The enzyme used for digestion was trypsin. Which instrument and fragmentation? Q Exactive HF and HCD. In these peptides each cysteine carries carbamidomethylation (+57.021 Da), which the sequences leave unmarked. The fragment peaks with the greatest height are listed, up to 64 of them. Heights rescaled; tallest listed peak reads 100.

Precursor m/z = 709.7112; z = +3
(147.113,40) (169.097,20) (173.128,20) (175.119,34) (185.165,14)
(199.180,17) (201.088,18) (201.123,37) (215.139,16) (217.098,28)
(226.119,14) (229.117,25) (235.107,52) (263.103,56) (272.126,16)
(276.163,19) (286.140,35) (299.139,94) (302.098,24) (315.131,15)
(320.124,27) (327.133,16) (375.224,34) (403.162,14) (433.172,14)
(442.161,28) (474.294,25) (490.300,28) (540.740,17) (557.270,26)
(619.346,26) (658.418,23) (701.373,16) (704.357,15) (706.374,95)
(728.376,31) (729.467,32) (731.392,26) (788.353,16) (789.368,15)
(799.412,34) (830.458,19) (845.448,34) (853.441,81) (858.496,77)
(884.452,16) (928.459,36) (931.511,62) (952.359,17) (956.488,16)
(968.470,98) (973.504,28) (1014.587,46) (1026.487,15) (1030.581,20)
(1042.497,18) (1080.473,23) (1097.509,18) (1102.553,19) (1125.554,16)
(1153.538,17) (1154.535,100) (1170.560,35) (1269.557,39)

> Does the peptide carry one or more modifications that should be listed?
No modifications to list.

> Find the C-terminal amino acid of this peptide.
The residue is lysine (K).

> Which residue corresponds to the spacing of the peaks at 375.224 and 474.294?
The gap equals 99.070 and corresponds to valine (V), which has a residue mass of 99.068.

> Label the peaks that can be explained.
147.113 -> y1; 375.224 -> y3; 474.294 -> y4; 658.418 -> y6; 858.496 -> y8; 1014.587 -> y10; 728.376 -> b6; 799.412 -> b7; 928.459 -> b8; 1042.497 -> b9; 557.270 -> b10^2; 1170.560 -> b11; 1153.538 -> b11-17; 272.126 -> internal EAA; 286.140 -> internal GVE; 315.131 -> internal AEN

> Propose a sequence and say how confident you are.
{"KPCQTIAENAGVEAALVVEK": 0.99}

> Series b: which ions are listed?
b6, b7, b8, b9, b10 and b11.

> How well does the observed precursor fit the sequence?
Since the calculated m/z is 709.7087, the error works out to +3.6 ppm.